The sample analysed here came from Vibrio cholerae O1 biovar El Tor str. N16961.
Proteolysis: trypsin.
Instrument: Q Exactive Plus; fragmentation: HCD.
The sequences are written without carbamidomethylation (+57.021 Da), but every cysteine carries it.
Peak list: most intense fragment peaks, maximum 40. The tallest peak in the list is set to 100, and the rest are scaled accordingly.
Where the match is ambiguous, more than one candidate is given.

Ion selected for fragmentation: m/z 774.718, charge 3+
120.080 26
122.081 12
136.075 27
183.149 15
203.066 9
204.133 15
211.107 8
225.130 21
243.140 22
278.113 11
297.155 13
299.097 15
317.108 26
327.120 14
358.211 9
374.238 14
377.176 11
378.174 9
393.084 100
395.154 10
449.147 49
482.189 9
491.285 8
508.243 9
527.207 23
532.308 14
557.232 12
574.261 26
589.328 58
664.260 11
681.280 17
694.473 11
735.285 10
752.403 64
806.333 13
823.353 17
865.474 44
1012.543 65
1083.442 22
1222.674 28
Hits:
  [-17.0265]-QVSDNPGAAYNPLFLYGGTGLGK - almost certain, 99%
Modified residues: cyclisation to pyroglutamate on the N-terminus; Formula: C106H156N26O33; Theoretical neutral mass: 2321.1328 Da; From protein: Chromosomal replication initiator protein DnaA (dnaA, Q9KVX6); Taxon: Vibrio cholerae; Order taken from the database: Q1-V2, S3-N5, P6-G7, Y10-N11, P12-L13, L15-Y16, G18-T19, G20-L21, G22-K23
Fragment matches: y2 = 204.133; y4 = 374.238; y6 = 532.308; y7 = 589.328; y9 = 865.474; y10 = 1012.543; y12 = 1222.674; b2 = 211.107; b5 = 527.207; b7 = 681.280; b9 = 823.353; b4-H2O = 395.154; b7-NH3 = 664.260; b8-NH3 = 735.285; b9-NH3 = 806.333; b11-NH3 = 1083.442; int. SD = 203.066; int. YN = 278.113; int. PGAA = 297.155; int. SDN-H2O = 299.097; int. SDN = 317.108; int. PLF = 358.211; int. PGAAYN = 574.261; imm. F = 120.080; imm. Y = 136.075